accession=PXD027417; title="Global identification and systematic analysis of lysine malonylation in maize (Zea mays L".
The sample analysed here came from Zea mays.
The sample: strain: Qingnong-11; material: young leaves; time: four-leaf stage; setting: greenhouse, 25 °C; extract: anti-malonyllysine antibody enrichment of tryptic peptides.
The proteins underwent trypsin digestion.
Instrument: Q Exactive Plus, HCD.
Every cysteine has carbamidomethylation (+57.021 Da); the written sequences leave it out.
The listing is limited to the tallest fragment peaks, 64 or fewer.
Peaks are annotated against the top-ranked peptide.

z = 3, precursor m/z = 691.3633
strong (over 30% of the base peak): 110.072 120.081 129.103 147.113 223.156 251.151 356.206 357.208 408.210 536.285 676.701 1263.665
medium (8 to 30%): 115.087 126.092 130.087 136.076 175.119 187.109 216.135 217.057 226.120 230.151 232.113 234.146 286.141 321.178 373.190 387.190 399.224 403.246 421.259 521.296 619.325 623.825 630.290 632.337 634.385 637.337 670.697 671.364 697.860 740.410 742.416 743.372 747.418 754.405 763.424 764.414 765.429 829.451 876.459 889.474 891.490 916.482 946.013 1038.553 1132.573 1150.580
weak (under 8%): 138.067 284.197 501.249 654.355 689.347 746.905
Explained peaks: 147.113 -> y1, 234.146 -> y2, 321.178 -> y3, 408.210 -> y4, 521.296 -> y5, 634.385 -> y6, 763.424 -> y7, 891.490 -> y8, 1038.553 -> y9, 1263.665 -> y11, 632.337 -> y11^2+, 746.905 -> y13^2+, 251.151 -> b2, 876.459 -> b14^2+, 129.103 -> y1-18, 130.087 -> y1-17, 216.135 -> y2-18, 623.825 -> y11-17^2+, 223.156 -> a2, 226.120 -> int(PQ), 230.151 -> int(TK), 373.190 -> int(PQF), 501.249 -> int(PQFQ), 630.290 -> int(PQFQE), 743.372 -> int(PQFQEI), 110.072 -> imm H, 120.081 -> imm F, 747.418 -> y13^2+ M+1, 764.414 -> y7 M+1
Sequence: HLK[Malonyl]DTKPQFQEIISSSK (0.65); or HLKDTK[Malonyl]PQFQEIISSSK (0.35)
The site of the modification is ambiguous.